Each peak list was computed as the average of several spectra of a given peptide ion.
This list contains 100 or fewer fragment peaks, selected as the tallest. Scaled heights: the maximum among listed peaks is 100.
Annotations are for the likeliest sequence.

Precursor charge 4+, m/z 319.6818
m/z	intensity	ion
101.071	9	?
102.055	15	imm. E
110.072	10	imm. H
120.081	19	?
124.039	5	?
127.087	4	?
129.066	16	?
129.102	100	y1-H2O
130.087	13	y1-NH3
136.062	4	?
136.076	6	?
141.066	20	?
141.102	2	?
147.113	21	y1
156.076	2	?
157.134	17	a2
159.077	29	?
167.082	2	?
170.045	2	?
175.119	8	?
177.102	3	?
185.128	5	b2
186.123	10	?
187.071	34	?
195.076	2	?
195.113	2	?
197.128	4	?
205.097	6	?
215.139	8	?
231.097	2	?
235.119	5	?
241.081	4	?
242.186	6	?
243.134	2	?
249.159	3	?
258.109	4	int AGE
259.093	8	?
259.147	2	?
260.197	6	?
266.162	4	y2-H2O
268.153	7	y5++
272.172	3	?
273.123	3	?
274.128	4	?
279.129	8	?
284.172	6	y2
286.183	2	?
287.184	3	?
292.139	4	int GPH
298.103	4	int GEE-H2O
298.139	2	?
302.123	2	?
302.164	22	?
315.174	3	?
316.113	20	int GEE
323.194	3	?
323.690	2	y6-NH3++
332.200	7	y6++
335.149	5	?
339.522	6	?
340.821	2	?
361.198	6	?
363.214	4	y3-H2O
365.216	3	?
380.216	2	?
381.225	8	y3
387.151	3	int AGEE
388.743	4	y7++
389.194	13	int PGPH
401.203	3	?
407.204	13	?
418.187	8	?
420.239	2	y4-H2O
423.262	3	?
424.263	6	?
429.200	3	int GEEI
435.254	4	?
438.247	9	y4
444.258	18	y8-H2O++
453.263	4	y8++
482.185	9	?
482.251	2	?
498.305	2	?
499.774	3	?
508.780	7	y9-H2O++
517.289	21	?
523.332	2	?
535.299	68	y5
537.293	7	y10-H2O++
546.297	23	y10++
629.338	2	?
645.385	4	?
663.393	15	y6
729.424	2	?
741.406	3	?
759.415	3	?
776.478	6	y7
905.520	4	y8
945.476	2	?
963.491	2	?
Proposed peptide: LAGEEIKPGPHK (prob. 0.99)
PTMs: none | Molecular formula: C57H94N16O17 | Intensity explained: 52% | Cleavages seen: 9 of 11 | Source protein: Cysteine synthase A (cysK, P0ABK5) | Location: 215-226 | Stretches of unproven order: L1-A2, G3-E4

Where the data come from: In terms of species, the sample is from Escherichia coli. The technique used to fragment the peptides was HCD.